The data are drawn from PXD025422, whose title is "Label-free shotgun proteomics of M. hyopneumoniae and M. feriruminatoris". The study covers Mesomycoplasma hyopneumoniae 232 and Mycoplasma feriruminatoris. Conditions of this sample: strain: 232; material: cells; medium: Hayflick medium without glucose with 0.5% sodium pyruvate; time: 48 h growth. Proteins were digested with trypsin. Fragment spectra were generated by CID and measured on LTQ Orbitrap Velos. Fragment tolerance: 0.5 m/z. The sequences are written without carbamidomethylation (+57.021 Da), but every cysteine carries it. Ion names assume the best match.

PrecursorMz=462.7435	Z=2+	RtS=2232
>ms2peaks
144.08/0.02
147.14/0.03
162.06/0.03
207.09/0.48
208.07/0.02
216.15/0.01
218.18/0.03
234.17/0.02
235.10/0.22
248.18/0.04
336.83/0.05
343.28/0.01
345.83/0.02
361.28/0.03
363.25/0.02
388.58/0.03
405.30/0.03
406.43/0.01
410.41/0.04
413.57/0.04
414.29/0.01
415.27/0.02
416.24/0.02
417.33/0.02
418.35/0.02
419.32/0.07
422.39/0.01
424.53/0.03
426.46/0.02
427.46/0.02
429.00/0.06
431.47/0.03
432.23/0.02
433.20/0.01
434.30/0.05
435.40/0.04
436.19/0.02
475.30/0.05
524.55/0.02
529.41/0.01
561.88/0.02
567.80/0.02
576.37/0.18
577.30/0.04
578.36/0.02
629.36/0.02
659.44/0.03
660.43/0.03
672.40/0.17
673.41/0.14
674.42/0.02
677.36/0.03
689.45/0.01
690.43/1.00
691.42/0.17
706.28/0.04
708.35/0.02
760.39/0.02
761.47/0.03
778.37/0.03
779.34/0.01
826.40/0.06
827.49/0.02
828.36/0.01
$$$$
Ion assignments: y1 +K (147.14) | y2 +T (248.18) | y3 +I (361.28) | y4 +N (475.30) | y5 +T (576.37) | y6 +N (690.43) | y6++ (345.83) | y7++ +F (419.32) | b2 +SF (235.10) | b6 (677.36) | b7 +T (778.37) | y6-H2O (672.40) | b7-H2O (760.39) | a2 (207.09) | y5 13C (577.30) | y6 13C (691.42) | b7 13C (779.34)
Likeliest peptide: SFNTNITK
Certainty: high
Modified residues: none
Intensity explained: 67%
Protein match: P95 outer membrane protein (P95, Q601C2)
Species: Mesomycoplasma hyopneumoniae